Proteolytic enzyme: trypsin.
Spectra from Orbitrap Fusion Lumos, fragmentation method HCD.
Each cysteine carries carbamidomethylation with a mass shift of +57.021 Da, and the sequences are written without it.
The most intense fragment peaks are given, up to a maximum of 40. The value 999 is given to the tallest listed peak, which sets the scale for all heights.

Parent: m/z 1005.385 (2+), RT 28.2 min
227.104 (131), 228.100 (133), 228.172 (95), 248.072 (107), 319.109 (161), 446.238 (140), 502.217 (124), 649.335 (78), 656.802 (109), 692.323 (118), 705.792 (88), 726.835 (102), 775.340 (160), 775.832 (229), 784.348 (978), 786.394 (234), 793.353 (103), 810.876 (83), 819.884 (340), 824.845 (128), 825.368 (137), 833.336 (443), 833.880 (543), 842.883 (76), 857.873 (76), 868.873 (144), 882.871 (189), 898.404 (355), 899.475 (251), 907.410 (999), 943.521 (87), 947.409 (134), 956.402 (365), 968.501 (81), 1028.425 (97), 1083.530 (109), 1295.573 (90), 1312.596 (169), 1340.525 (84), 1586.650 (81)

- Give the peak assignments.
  [(228.17, "b2 +VK"), (649.34, "b6"), (786.39, "b7 +H"), (899.48, "b8 +L"), (705.79, "b12^2"), (502.22, "y5-H3PO4"), (968.50, "b9-H3PO4"), (1083.53, "b10-H3PO4"), (1312.60, "b12-H3PO4"), (656.80, "b12-H3PO4^2"), (692.32, "b13-H3PO4^2"), (833.34, "b15-H3PO4^2"), (882.87, "b16-H3PO4^2"), (956.40, "p-H3PO4^2")]

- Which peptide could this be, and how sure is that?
  VKGSNYHLS(ph)DNDAS(ph)DVE
Match confidence: 0.99
Other possibilities: none

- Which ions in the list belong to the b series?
  b2, b6, b7, b8 and b12.